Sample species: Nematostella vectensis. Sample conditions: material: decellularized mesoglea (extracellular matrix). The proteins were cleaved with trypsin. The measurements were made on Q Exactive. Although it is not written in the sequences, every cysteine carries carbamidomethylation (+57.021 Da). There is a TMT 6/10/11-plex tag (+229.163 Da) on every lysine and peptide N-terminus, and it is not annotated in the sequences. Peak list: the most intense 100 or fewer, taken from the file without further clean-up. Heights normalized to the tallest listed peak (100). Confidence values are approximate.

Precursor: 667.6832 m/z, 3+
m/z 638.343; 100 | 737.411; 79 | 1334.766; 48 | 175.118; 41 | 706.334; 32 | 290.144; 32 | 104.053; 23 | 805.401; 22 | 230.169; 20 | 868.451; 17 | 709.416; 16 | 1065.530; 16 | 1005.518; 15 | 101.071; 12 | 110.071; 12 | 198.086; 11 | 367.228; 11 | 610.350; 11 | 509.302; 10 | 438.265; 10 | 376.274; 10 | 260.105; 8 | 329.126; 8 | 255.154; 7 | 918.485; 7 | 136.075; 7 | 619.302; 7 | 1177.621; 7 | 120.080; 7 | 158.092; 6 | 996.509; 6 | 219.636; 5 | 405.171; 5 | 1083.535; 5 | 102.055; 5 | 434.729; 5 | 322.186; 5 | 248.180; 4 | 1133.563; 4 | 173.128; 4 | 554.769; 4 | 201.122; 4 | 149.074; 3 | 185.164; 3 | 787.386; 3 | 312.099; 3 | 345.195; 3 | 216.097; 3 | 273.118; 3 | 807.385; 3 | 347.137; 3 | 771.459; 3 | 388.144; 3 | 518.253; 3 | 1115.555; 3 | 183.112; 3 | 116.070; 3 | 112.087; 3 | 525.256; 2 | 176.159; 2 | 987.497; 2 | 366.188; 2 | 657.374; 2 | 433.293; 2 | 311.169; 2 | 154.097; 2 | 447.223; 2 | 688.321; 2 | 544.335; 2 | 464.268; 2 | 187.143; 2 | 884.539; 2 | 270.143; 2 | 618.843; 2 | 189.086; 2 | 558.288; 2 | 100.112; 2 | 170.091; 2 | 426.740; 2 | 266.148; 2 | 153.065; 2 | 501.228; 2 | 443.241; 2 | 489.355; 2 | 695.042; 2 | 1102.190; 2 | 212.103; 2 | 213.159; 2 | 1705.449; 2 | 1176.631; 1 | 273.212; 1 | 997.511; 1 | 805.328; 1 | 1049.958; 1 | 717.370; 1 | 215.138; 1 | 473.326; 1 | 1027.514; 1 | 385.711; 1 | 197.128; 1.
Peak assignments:
- 175.118: y1 +R
- 290.144: y2 +D
- 405.171: y3 +N[+0.9840]
- 518.253: y4 +L
- 619.302: y5 +T
- 706.334: y6 +S
- 805.401: y7 +V
- 918.485: y8 +L
- 1005.518: y9 +S
- 367.228: b1 +H
- 438.265: b2 +A
- 219.636: b2^2+
- 509.302: b3 +A
- 255.154: b3^2+
- 638.343: b4 +E
- 737.411: b5 +V
- 868.451: b6 +M
- 434.729: b6^2+
- 996.509: b7 +Q
- 1083.535: b8 +S
- 158.092: y1-NH3
- 273.118: y2-NH3
- 388.144: y3-NH3
- 501.228: y4-NH3
- 688.321: y6-H2O
- 787.386: y7-H2O
- 987.497: y9-H2O
- 1115.555: y10-H2O
- 558.288: y10-H2O^2+
- 1065.530: b8-H2O
- 610.350: a4
- 709.416: a5
- 173.128: int SL-CO
- 183.112: int SL-H2O
- 185.164: int LV-CO
- 187.143: int TL-CO
- 189.086: int ST
- 197.128: int TL-H2O
- 198.086: int QS-H2O
- 201.122: int SL
- 213.159: int LV
- 215.138: int TL
- 216.097: int QS
- 260.105: int MQ
- 329.126: int MQS-H2O
- 347.137: int MQS
- 101.071: imm. Q
- 102.055: imm. E
- 104.053: imm. M
- 110.071: imm. H
- 112.087: imm. R-NH3
- 230.169: cleaved tag
- 997.511: b7 M+1
ID: HAAEVMQSLVSTLN[+0.9840]DR
Match confidence: 0.99
Could also be: -
Modified residues: deamidation on N14; Monoisotopic mass: 2000.0200 Da; Mass error: +3.9 ppm; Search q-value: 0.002; Protein match: Endophilin-A (NEMVEDRAFT_v1g194841, A7SYP4); Species: Nematostella vectensis; Measured neutral mass: 2000.028 Da; Residues the ladder does not order: none